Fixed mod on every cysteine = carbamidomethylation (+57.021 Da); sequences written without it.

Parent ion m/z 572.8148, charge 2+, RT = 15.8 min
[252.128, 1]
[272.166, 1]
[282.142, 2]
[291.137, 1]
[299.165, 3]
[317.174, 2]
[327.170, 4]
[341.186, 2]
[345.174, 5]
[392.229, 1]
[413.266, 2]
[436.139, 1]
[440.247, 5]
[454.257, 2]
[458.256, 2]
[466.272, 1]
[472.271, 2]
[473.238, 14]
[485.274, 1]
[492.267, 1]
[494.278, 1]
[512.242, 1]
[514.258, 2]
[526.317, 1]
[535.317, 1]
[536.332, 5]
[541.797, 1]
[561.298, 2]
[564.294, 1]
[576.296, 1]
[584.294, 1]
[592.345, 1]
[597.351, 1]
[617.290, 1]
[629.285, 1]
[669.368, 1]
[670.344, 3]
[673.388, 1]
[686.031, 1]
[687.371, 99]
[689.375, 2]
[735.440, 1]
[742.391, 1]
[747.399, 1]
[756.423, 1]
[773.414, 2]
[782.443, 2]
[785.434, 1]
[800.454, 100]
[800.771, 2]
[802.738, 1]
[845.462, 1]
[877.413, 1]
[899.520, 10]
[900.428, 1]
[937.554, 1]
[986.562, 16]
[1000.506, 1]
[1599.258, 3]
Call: GTSVILTSNPR
How sure: 99%
PTMs: none; Chemical formula: C48H85N15O17; Precursor error: -8.5 ppm; Matched intensity: 73%; Backbone bonds with an ion: 5 of 10; Protein match: Aminotransferase class I/classII large domain-containing protein (PDIGIT_LOCUS3809, A0A9W4U8H5); Residues: 217-227; Taxon: Periconia digitata; Observed mass: 1143.615 Da
Fragment assignments: y7 at 800.454 | y6 at 687.371 | y4 at 473.238 | y8 at 899.520 | b5-H2O at 440.247 | b4 at 345.174 | y6-NH3 at 670.344 | b5 at 458.256 | y7-H2O at 782.443 | y2 at 272.166

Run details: The analysed material came from Periconia digitata. The digesting enzyme was trypsin. The peptides were measured on timsTOF Pro.